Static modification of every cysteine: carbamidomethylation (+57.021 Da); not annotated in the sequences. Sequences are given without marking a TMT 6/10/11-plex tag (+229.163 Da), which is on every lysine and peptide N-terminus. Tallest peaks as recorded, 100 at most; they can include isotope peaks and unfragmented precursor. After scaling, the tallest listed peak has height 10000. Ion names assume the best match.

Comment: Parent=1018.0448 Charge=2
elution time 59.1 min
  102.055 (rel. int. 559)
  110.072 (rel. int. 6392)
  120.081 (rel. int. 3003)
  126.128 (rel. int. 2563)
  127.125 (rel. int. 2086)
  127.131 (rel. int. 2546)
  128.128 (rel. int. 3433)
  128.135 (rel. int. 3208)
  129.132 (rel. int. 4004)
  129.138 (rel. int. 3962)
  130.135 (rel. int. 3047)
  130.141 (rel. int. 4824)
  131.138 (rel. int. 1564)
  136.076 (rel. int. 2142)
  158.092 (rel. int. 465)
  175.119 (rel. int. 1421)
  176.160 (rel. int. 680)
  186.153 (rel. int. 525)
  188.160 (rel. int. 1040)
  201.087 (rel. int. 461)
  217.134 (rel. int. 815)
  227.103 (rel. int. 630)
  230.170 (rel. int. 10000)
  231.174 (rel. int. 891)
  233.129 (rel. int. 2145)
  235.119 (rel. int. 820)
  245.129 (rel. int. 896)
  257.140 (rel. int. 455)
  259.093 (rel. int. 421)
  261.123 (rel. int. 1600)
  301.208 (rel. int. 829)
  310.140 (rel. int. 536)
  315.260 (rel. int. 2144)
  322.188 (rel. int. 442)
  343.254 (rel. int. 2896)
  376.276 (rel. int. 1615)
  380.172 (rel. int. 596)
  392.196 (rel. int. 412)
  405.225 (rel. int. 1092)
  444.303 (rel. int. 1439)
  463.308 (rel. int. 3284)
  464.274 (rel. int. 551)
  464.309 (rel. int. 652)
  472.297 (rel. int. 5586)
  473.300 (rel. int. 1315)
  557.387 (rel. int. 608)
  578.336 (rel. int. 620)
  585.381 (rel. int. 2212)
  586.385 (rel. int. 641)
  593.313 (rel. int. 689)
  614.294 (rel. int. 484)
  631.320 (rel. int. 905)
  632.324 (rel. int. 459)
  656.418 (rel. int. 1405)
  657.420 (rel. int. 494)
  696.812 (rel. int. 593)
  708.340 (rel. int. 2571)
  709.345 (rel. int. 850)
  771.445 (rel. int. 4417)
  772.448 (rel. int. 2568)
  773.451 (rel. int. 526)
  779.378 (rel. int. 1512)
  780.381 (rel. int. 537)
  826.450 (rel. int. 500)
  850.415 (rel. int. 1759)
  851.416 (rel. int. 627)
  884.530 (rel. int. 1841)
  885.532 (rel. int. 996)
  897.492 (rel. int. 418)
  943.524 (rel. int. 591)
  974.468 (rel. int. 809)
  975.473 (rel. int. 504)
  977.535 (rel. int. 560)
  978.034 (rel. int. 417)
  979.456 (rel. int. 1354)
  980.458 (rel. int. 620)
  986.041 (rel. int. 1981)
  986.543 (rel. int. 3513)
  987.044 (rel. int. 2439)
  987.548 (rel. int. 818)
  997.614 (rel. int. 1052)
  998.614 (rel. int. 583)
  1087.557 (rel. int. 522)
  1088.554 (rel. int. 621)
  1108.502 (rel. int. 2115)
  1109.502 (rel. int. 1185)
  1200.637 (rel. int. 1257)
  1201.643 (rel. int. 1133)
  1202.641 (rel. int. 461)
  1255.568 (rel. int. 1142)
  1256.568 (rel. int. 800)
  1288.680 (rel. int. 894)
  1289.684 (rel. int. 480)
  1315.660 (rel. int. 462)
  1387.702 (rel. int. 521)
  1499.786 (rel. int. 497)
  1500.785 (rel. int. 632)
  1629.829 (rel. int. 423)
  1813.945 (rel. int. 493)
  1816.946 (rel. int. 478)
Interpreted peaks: 102.06 is immonium E | 120.08 is immonium F | 126.13 is reporter | 127.13 is reporter | 127.13 is reporter | 128.13 is reporter | 128.14 is reporter | 129.13 is reporter | 129.14 is reporter | 130.14 is reporter | 130.14 is reporter | 131.14 is reporter | 158.09 is y1-NH3 | 175.12 is y1 | 230.17 is whole tag | 231.17 is whole tag iso1 | 315.26 is a1 | 322.19 is y2 | 343.25 is b1 | 405.23 is y3-CH4SO | 444.30 is a2 | 472.30 is b2 | 473.30 is b2 iso1 | 557.39 is a3 | 585.38 is b3 | 586.39 is b3 iso1 | 631.32 is y5-CH4SO | 632.32 is y5-CH4SO iso1 | 656.42 is b4 | 657.42 is b4 iso1 | 771.45 is b5 | 772.45 is b5 iso1 | 773.45 is b5 iso2 | 884.53 is b6 | 885.53 is b6 iso1 | 974.47 is y8-CH4SO | 975.47 is y8-CH4SO iso1 | 986.04 is parent-CH4SO 2+ | 986.54 is parent-CH4SO 2+ iso1 | 987.04 is parent-CH4SO 2+ iso2 | 987.55 is parent-CH4SO 2+ iso3 | 997.61 is b7 | 998.61 is b7 iso1 | 1087.56 is y9-CH4SO | 1088.55 is y9-CH4SO iso1 | 1200.64 is y10-CH4SO | 1201.64 is y10-CH4SO iso1 | 1202.64 is y10-CH4SO iso2 | 1315.66 is y11-CH4SO | 1499.79 is y13-CH4SO | 1500.79 is y13-CH4SO iso1
Suggested sequence: LELADLLTQNPEM[Oxidation]FR
Conf.: 99%
Not ruled out: none
Molecular formula: C87[13C]4H148N21[15N]O28S; Explained intensity: 66%; Source protein: Ubiquitin/ISG15-conjugating enzyme E2 L6 (Ube2l6, Q9QZU9); Neutral mass: 2034.075 Da
Probable co-eluting peptide: AYEDAAEEFHPYIPFFATFDSK (3+), giving 376.28 is y1 | 463.31 is y2 | 464.27 is b2 | 578.34 is y3 | 593.31 is b3 | 708.34 is b4 | 779.38 is b5 | 826.45 is y5 | 850.42 is b6 | 897.49 is y6 | 979.46 is b7 | 1108.50 is b8 | 1255.57 is b9 | 1288.68 is y9

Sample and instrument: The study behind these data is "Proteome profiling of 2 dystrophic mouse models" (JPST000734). organism=Mus musculus. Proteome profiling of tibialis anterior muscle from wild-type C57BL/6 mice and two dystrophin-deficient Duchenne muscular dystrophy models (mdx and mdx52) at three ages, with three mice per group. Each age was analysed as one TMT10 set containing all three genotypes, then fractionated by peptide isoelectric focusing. Recorded for this sample: strain: C57BL/6 background; material: tibialis anterior muscle; health: mixed: healthy and Duchenne muscular dystrophy models; multiplexed genotypes: wild type, mdx, mdx52 (3 mice each); fraction: IEF fraction 21. The proteins underwent trypsin digestion. Acquisition details: instrument Q Exactive, fragmentation HCD.